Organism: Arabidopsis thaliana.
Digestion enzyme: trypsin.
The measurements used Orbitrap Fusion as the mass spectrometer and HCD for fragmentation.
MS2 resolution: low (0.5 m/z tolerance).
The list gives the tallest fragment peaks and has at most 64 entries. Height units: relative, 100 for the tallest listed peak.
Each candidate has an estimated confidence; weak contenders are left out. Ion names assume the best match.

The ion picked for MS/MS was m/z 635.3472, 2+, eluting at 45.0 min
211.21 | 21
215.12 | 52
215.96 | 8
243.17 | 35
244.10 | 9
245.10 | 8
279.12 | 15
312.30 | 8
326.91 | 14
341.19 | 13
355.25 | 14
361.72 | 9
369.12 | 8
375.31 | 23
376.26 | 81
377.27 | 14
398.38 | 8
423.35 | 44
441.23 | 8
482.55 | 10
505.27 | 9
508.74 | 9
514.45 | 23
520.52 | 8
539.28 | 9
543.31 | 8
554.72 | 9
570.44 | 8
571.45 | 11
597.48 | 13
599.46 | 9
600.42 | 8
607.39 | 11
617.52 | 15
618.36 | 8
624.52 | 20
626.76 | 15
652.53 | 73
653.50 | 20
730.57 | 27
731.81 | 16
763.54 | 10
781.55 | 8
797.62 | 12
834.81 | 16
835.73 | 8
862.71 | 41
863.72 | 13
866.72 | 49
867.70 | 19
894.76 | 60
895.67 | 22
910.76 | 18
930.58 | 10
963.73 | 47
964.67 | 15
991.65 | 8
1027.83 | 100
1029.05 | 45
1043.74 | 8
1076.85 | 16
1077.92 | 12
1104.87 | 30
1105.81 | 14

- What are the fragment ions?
  y2 +IM[+15.9949]: 279.12
y3 +P: 376.26
y8: 930.58
y9 +P: 1027.83
y9++: 514.45
b2 +LE: 243.17
b4 +PT: 441.23
b5 +R: 597.48
b7 +PS: 781.55
b8 +I: 894.76
b9 +P: 991.65
b10 +I: 1104.87
b4-H2O: 423.35
b7-H2O: 763.54
a2: 215.12
a3: 312.30
precursor-H2O++: 626.76
y3 isotope: 377.27
b8 isotope: 895.67
b10 isotope: 1105.81

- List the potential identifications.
  LEPTRPSIPIM[+15.9949]
Estimated probability: 99%
Also possible: none close

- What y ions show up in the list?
  y2, y3, y8 and y9.

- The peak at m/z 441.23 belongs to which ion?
  The ion at m/z 441.23 is b4, corresponding to the first 4 residues (LEPT), charge 1+.

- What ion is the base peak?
  m/z 1027.83 represents y9, namely the last 9 residues (PTRPSIPIM), charge 1+.

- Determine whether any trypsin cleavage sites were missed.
  None present.